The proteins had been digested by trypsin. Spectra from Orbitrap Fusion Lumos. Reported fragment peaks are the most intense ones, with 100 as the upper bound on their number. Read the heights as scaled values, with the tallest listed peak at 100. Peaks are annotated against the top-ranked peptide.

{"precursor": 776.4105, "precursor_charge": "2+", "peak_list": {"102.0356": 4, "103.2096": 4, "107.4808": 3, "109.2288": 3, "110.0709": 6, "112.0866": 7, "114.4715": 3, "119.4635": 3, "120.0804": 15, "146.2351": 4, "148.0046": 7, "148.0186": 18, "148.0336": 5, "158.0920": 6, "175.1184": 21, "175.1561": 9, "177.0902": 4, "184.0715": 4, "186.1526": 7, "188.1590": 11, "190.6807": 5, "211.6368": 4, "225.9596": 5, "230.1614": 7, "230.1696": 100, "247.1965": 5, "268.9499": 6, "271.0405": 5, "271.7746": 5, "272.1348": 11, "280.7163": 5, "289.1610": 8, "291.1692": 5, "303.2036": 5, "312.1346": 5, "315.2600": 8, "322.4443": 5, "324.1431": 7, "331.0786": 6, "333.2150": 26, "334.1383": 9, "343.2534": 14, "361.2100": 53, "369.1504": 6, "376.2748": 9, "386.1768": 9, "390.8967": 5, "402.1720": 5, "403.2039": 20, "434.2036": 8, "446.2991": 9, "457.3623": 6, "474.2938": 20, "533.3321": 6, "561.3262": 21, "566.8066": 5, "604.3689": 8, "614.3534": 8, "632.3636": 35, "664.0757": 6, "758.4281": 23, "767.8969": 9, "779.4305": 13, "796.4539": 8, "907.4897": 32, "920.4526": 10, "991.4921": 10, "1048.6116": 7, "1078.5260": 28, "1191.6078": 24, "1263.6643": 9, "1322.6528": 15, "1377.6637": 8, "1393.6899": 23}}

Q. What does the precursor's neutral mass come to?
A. It is 1550.806 Da, since (m/z − 1.00728) × 2 gives that value.

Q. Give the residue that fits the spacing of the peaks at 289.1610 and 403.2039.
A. The residue matching the gap of 114.0429 is asparagine (N), residue mass 114.0429.

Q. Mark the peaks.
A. y1 +R = 175.1184, y2 +N = 289.1610, y3 +N = 403.2039, y7 = 920.4526, y8 +A = 991.4921, y9 +S = 1078.5260, y10 +L = 1191.6078, b1 +(tmt)-M = 361.2100, b2 +L = 474.2938, b3 +S = 561.3262, b4 +A = 632.3636, b5 +F = 779.4305, b6 +Q = 907.4897, b9 +LEN = 1263.6643, y1-NH3 = 158.0920, y2-NH3 = 272.1348, y3-NH3 = 386.1768, b4-H2O = 614.3534, a1 = 333.2150, a2 = 446.2991, a3 = 533.3321, a4 = 604.3689, p-NH3++ = 767.8969, int SAFQ = 434.2036, R-NH3 immonium = 112.0866, F immonium = 120.0804, intact tag = 230.1696

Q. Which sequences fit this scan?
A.
  (tmt)-MLSAFQLENNR (99%)